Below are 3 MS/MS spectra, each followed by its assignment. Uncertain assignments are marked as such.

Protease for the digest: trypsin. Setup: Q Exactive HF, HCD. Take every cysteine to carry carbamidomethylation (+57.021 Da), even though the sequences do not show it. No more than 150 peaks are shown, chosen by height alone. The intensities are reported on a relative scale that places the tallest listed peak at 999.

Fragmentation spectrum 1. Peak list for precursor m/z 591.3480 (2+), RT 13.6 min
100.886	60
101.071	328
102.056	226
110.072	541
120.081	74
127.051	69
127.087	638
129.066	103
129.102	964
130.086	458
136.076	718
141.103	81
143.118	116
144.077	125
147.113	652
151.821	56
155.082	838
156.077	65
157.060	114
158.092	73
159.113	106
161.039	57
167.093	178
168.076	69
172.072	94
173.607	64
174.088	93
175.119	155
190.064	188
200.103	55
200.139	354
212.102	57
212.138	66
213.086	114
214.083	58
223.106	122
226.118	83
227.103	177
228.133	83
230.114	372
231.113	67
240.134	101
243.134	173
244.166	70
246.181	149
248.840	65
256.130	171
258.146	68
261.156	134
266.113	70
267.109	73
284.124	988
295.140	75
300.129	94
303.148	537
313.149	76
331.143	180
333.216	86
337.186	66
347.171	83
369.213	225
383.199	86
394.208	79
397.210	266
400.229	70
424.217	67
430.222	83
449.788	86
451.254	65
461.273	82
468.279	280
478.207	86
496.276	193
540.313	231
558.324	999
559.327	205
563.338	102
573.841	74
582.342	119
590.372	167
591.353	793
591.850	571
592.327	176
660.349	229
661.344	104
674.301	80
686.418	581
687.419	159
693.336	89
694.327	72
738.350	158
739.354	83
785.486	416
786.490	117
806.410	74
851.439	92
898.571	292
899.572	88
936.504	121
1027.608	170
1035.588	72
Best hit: GPELVKPGASVK
Estimated confidence: 99%
Formula: C53H92N14O16
Labelled peaks: int GA-28 at 101.071, imm(E) at 102.056, a2 at 127.087, int GA at 129.066, y1-18 at 129.102, y1-17 at 130.086, y1 at 147.113, b2 at 155.082, int PGA at 226.118, int PE at 227.103, int ASV-18 at 240.134, int EL at 243.134, y2 at 246.181, a3 at 256.130, int ASV at 258.146, b3-18 at 266.113, b3 at 284.124, int PGAS at 313.149, y3 at 333.216, a4 at 369.213, b4 at 397.210, y9(2+) at 449.788, y5 at 461.273, a5 at 468.279, b5 at 496.276, y6-18 at 540.313, y6 at 558.324, y6+i at 559.327, prec-18(2+) at 582.342, y7 at 686.418, y7+i at 687.419, y8 at 785.486, y8+i at 786.490, y9 at 898.571, y9+i at 899.572, y10 at 1027.608, b11 at 1035.588

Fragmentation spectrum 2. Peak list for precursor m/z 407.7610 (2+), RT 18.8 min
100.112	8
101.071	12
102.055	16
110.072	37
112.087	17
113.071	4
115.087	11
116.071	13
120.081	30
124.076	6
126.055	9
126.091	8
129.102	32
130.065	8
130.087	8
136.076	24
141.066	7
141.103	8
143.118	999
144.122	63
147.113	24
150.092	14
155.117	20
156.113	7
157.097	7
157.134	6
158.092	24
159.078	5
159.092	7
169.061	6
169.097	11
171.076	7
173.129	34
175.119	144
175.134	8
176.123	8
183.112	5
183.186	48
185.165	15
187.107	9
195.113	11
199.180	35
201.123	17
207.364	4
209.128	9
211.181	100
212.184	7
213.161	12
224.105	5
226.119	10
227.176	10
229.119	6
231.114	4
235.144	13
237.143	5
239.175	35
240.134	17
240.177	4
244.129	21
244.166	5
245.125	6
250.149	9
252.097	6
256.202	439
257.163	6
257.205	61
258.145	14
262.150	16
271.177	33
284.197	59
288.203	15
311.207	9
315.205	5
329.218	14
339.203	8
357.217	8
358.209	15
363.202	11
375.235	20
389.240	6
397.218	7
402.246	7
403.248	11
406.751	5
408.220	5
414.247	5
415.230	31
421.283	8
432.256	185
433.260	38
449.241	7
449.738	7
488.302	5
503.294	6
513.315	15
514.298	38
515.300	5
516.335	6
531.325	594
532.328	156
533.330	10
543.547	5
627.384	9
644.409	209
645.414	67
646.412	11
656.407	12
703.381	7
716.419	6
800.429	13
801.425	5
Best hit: IGLVGLSR
Estimated confidence: 95%
Formula: C36H67N11O10
Labelled peaks: imm(R-17) at 112.087, int VG-28 at 129.102, a2 at 143.118, a2+i at 144.122, int VG at 157.097, y1-17 at 158.092, int LS-28 at 173.129, y1 at 175.119, y1+i at 176.123, int LS-18 at 183.112, int LV-28 at 185.165, int LS at 201.123, int LV at 213.161, int GLS-18 at 240.134, y2-17 at 245.125, a3 at 256.202, y5-18(2+) at 257.163, a3+i at 257.205, int GLS at 258.145, y2 at 262.150, b3 at 284.197, y3-17 at 358.209, y3 at 375.235, y4-18 at 414.247, y4-17 at 415.230, y4 at 432.256, y4+i at 433.260, y5-18 at 513.315, y5-17 at 514.298, y5-17+i at 515.300, y5 at 531.325, y5+i at 532.328, y5+2i at 533.330, y6-17 at 627.384, y6 at 644.409, y6+i at 645.414, y6+2i at 646.412

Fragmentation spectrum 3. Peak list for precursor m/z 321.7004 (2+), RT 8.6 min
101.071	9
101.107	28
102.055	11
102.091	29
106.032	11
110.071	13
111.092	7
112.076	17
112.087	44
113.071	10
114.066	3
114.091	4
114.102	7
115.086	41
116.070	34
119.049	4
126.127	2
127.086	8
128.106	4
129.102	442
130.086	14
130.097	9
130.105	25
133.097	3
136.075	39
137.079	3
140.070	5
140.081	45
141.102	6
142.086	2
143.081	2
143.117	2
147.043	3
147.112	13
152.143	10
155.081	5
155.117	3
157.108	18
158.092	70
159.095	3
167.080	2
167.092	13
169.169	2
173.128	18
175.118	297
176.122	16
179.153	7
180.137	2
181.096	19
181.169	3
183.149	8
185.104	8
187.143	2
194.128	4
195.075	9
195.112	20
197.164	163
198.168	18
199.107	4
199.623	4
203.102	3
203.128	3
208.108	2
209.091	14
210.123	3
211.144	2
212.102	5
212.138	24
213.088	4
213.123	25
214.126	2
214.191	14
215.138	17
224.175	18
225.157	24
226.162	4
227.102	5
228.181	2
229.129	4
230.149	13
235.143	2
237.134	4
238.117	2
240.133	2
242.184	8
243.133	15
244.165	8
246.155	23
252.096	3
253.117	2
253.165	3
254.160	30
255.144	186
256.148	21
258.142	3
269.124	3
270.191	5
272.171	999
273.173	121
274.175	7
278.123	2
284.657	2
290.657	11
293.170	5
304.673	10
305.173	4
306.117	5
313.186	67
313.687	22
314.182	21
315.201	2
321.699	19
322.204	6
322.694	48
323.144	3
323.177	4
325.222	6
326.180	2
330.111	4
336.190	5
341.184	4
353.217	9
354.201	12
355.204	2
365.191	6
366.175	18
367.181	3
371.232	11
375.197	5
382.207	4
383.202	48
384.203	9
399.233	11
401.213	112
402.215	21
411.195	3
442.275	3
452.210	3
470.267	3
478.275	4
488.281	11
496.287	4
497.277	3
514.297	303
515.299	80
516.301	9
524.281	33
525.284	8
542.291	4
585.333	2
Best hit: unknown